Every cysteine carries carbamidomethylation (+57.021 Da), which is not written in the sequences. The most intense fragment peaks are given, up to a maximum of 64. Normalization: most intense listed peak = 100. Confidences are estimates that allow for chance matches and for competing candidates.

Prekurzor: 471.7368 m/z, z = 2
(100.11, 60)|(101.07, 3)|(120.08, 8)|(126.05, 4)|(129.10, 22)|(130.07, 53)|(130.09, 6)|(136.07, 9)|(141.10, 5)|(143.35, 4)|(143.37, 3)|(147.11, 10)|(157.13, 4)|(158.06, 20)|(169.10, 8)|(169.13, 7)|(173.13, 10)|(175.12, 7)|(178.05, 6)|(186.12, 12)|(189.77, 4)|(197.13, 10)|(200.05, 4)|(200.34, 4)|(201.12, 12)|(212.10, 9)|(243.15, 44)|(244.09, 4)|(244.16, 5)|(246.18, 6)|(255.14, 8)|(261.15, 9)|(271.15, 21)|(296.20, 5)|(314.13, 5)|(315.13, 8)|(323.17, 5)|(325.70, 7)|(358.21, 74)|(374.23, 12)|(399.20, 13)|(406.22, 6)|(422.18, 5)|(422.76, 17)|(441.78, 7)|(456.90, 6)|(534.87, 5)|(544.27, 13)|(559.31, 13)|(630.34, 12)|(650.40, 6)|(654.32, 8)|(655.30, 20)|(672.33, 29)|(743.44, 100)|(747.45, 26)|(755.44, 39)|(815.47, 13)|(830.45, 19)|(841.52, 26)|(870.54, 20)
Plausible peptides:
* (+26)-MLQADPNK: highly likely
PTMs: an acetaldehyde adduct on the N-terminus
Intensity explained: 38%
Bond coverage: 6 of 7
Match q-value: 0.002
Species: Homo sapiens
Observed mass: 941.459 Da
Annotated peaks:
101.07	Q immonium
129.10	y1-H2O+
130.07	a1+
130.09	y1-NH3+
147.11	y1+
158.06	b1+
243.15	a2+
261.15	y2+
271.15	b2+
315.13	internal QAD
358.21	y3+
399.20	b3+
544.27	y5+
654.32	y6-H2O+
655.30	y6-NH3+
672.33	y6+

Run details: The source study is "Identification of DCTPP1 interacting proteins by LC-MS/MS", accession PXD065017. Sample species: Homo sapiens. Conditions of this sample: strain: HTR-8/SVneo; material: cell lysate; treatment: anti-HA immunoprecipitation; extract: anti-HA immunoprecipitate, in-gel tryptic digest. Peptides were produced with trypsin as the protease. The instrument used was Orbitrap Eclipse. Multiply charged fragments may be listed at their singly charged m/z, since the data were charge-deconvoluted.